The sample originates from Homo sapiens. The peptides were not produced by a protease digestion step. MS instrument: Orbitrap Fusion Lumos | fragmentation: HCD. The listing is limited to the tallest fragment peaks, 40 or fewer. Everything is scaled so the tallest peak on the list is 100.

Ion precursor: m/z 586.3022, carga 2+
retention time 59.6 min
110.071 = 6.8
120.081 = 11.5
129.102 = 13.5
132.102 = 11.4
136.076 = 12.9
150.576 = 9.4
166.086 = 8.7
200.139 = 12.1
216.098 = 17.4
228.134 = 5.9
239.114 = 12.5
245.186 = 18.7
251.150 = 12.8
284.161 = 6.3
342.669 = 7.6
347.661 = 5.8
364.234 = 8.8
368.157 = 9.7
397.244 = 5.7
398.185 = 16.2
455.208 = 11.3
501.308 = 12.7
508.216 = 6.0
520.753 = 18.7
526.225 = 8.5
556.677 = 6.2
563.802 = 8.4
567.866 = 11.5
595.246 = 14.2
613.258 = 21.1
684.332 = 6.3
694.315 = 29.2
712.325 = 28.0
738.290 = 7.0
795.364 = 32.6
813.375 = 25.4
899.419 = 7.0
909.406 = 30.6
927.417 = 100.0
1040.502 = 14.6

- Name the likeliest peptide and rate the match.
    THEGTSVTNLL 99%

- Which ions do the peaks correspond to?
  110.071 → H immonium
132.102 → y1
200.139 → internal NL-28
216.098 → internal TN
228.134 → internal NL
239.114 → b2
245.186 → y2
347.661 → b7-18^2
368.157 → b3
398.185 → b8-18^2
455.208 → b9-18^2
508.216 → b5-18
520.753 → b10^2
526.225 → b5
595.246 → b6-18
613.258 → b6
684.332 → a7
694.315 → b7-18
712.325 → b7
795.364 → b8-18
813.375 → b8
899.419 → a9
909.406 → b9-18
927.417 → b9
1040.502 → b10